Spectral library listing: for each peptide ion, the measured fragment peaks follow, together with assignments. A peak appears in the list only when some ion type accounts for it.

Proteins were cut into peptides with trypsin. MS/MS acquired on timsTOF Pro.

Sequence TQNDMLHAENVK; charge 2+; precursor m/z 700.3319
x: 360.221, height: 43, ion: y(3)
x: 489.263, height: 54, ion: y(4)
x: 560.301, height: 110, ion: y(5)
x: 569.232, height: 50, ion: b(10)-NH3++
x: 691.316, height: 103, ion: precursor-H2O++
x: 697.360, height: 172, ion: y(6)
x: 810.438, height: 100, ion: y(7)
x: 1056.512, height: 52, ion: y(9)
x: 1153.524, height: 41, ion: y(10)-NH3
x: 1154.490, height: 72, ion: b(10)
x: 1399.656, height: 999, ion: precursor
Match probability: 99%

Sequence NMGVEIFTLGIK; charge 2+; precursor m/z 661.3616
x: 229.062, height: 107, ion: b(2)-NH3
x: 246.093, height: 50, ion: b(2)
x: 303.111, height: 107, ion: b(3)
x: 317.218, height: 110, ion: y(3)
x: 430.303, height: 60, ion: y(4)
x: 531.349, height: 282, ion: y(5)
x: 652.360, height: 70, ion: precursor-H2O++
x: 678.415, height: 320, ion: y(6)
x: 791.498, height: 357, ion: y(7)
x: 902.543, height: 46, ion: y(8)-H2O
x: 920.546, height: 673, ion: y(8)
x: 1019.609, height: 284, ion: y(9)
x: 1076.635, height: 999, ion: y(10)
Match probability: 99%